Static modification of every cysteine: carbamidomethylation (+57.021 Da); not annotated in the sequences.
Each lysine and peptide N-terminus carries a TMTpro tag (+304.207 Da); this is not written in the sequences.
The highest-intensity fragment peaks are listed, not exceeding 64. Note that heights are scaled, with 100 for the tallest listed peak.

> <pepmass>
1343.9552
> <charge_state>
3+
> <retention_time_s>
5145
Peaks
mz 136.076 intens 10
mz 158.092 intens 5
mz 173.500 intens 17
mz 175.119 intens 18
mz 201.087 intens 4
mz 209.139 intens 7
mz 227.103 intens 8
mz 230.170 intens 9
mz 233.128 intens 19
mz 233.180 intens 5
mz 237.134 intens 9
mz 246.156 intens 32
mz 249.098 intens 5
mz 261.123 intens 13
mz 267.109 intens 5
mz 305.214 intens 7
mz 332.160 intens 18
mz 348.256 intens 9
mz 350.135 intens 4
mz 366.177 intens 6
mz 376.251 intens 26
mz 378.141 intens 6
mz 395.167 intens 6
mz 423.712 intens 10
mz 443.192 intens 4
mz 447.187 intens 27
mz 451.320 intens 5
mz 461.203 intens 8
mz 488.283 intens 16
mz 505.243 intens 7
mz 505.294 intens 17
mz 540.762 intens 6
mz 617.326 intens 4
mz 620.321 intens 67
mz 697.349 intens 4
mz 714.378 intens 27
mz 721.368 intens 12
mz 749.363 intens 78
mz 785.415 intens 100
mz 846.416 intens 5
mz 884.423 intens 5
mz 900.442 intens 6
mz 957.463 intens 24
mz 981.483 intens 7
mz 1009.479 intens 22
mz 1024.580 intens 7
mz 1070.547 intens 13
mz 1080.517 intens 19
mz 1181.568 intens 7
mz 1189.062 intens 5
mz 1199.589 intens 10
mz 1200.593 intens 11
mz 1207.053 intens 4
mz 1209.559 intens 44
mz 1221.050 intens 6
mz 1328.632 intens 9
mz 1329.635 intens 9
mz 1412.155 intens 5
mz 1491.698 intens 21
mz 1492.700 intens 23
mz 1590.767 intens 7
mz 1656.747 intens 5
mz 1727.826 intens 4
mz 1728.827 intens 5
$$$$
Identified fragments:
- immonium Y, 136.076
- y1-NH3, 158.092
- y1, 175.119
- AE internal, 201.087
- HV-CO internal, 209.139
- EP internal, 227.103
- PY-CO internal, 233.128
- HV internal, 237.134
- y2, 246.156
- EH-H2O internal, 249.098
- PY internal, 261.123
- EH internal, 267.109
- intact tag, 305.214
- PYA internal, 332.160
- a1, 348.256
- YAD internal, 350.135
- EHV internal, 366.177
- b1, 376.251
- QEH internal, 395.167
- PYAD internal, 447.187
- EPYA internal, 461.203
- y4, 488.283
- b2, 505.294
- y5, 617.326
- b3, 620.321
- y6-NH3, 697.349
- y6, 714.378
- a4, 721.368
- b4, 749.363
- y7, 785.415
- b5, 846.416
- y8, 900.442
- y9, 957.463
- a6, 981.483
- b6, 1009.479
- y10, 1070.547
- b7, 1080.517
- y11-H2O, 1181.568
- y11, 1199.589
- y11 13C, 1200.593
- b8, 1209.559
- y12, 1328.632
- y12 13C, 1329.635
- y13, 1491.698
- y13 13C, 1492.700
- y14, 1590.767
- y15, 1727.826
- y15 13C, 1728.827
Candidates, best first:
1. AEDEPYAEPYADYGGLQEHVYEEIGDAPELEAR, 99%
Mass error: +0.9 ppm | Matched intensity: 88% | Bond coverage: 22 of 32 | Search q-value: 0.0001 | Measured neutral mass: 4028.844 Da

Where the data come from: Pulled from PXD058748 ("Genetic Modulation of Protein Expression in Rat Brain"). Species: Rattus norvegicus. The proteins were cleaved with trypsin. Fragmentation was carried out by HCD, with Orbitrap Fusion as the instrument.